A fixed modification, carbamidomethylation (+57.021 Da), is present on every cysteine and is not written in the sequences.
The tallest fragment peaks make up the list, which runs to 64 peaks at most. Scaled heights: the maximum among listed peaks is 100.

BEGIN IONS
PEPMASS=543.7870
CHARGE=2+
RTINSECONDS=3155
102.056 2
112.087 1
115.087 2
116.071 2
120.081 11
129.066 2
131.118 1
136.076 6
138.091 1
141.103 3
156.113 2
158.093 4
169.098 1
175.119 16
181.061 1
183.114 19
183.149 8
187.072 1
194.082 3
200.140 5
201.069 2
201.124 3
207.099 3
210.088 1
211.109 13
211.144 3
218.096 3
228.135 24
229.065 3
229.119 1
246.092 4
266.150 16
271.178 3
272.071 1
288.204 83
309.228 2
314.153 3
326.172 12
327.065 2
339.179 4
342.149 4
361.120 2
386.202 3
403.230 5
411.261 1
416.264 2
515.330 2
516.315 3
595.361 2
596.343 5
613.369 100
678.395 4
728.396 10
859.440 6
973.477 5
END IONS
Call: LNMDPIDLR (99%)
Molecular formula: C46H79N13O15S; Precursor mass error: +5.1 ppm; Matched intensity: 76%; Bond coverage: 8 of 8; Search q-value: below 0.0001; From protein: Aldehyde oxidase/xanthine dehydrogenase a/b hammerhead domain-containing protein (HMPREF9195_01260, A0AA87TGM8); Position in protein: 383-391; Residues the ladder does not order: none
Peaks accounted for:
| m/z | ion |
|---|---|
| 613.369 | y5 |
| 288.204 | y2 |
| 228.135 | b2 |
| 175.119 | y1 |
| 211.109 | b2-17 |
| 326.172 | internal DPI |
| 728.396 | y6 |
| 183.149 | internal PI-28 |
| 859.440 | y7 |
| 200.140 | a2 |
| 596.343 | y5-17 |
| 973.477 | y8 |
| 403.230 | y3 |
| 342.149 | b3-17 |
| 246.092 | internal NM |
| 158.093 | y1-17 |
| 271.178 | y2-17 |
| 516.315 | y4 |
| 218.096 | internal NM-28 |
| 211.144 | internal PI |
| 386.202 | y3-17 |
| 201.124 | internal ID-28 |
| 361.120 | internal NMD |
| 595.361 | y5-18 |
| 229.119 | internal ID |
| 112.087 | immonium R-17 |

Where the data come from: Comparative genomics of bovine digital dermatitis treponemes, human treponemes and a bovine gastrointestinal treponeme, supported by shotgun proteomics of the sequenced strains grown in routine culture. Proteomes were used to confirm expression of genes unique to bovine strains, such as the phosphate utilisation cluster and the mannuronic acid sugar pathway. Conditions of this sample: material: cell pellet. Enzymatic digestion was performed using trypsin. The spectra were recorded on Q Exactive.